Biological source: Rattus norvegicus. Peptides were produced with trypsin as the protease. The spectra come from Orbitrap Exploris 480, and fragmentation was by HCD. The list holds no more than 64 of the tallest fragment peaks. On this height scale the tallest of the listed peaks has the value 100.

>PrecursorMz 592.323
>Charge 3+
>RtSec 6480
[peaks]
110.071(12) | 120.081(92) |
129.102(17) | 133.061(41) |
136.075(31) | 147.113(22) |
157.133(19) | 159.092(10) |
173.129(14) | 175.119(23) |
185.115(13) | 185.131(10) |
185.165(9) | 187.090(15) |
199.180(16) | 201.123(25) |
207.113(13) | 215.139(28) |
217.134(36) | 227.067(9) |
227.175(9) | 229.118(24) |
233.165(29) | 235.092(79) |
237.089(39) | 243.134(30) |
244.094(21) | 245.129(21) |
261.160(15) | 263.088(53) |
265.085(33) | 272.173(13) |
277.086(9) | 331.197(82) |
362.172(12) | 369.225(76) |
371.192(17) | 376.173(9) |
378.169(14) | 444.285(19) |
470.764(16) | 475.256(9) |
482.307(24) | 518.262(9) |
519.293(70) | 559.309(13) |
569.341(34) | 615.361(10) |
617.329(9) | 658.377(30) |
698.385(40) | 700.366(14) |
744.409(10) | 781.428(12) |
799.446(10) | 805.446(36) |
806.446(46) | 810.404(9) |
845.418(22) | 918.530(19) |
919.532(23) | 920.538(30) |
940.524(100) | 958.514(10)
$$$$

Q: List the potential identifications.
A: LEQFVSILM[Oxidation]ESIPPR
Confidence in the match: 99%

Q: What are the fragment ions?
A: F immonium = 120.081, y1 = 175.119, y3(2+) = 185.115, a2 = 215.139, b2 = 243.134, y2 = 272.173, y3 = 369.225, b3 = 371.192, y4 = 482.307, b4 = 518.262, y5 = 569.341, b5 = 617.329, y6 = 698.385, b7-H2O = 799.446, y7 = 845.418, y8 = 958.514
Further peaks fit a co-eluting peptide: C[Methylthio]LLFVDIPSK, 2+, precursor 590.81. Ions: y1 = 147.113, b2 = 263.088, y3 = 331.197, b3 = 376.173, y4 = 444.285, y5 = 559.309, y6 = 658.377, y7 = 805.446, y8 = 918.530